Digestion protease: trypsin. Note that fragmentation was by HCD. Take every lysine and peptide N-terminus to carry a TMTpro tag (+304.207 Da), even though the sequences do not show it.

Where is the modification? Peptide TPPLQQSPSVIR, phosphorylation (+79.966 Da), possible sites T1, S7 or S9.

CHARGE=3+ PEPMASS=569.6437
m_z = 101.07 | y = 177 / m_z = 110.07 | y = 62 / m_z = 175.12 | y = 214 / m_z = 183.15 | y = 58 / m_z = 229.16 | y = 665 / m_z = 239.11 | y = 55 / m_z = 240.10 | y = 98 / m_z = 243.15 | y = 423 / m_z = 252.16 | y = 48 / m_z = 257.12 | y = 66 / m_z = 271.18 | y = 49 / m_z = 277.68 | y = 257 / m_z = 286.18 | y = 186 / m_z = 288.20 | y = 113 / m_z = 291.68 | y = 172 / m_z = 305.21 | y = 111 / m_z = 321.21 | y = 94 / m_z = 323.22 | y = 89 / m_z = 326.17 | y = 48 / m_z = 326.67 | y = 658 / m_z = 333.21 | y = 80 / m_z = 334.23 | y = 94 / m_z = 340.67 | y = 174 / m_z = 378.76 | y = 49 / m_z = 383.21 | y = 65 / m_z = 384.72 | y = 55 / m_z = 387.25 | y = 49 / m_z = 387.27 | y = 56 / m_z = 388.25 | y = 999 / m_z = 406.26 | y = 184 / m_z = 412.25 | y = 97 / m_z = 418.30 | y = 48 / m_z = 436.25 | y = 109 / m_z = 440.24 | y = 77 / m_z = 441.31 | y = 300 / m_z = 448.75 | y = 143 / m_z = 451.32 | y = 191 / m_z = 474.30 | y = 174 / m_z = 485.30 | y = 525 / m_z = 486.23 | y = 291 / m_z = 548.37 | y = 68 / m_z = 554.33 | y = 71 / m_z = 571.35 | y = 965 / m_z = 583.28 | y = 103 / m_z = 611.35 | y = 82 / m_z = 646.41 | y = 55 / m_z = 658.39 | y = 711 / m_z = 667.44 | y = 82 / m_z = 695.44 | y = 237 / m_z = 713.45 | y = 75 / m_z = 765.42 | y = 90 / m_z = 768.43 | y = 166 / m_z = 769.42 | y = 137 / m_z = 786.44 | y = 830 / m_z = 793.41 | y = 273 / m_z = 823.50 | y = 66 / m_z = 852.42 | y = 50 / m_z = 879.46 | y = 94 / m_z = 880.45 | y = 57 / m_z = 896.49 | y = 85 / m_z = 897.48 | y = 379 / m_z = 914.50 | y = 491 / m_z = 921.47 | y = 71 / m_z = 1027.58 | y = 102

Localization to T1 is in line with y6 at 658.39, y7 at 786.44 and y8 at 914.50; localization to S7 is not. Agreement with y5 at 571.35, y6 at 658.39 and y7 at 786.44 is found for T1 but not for S9. The modification resides on T1; written in full, T[+79.9663]PPLQQSPSVIR.

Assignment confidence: very high, 99%
Fragment matches: 101.07 [immonium Q], 175.12 [y1], 257.12 [internal-QQ], 271.18 [y2-17], 286.18 [y5^2], 288.20 [y2], 305.21 [intact tag], 384.72 [y7-18^2], 387.27 [y3], 436.25 [internal-PPLQ], 448.75 [y8-18^2], 474.30 [y4], 485.30 [b2-98], 486.23 [b1], 554.33 [y5-17], 571.35 [y5], 583.28 [b2], 611.35 [y11^2], 658.39 [y6], 695.44 [b4-98], 765.42 [a4], 768.43 [y7-18], 769.42 [y7-17], 786.44 [y7], 793.41 [b4], 823.50 [b5-98], 896.49 [y8-18], 897.48 [y8-17], 914.50 [y8], 921.47 [b5], 1027.58 [y9]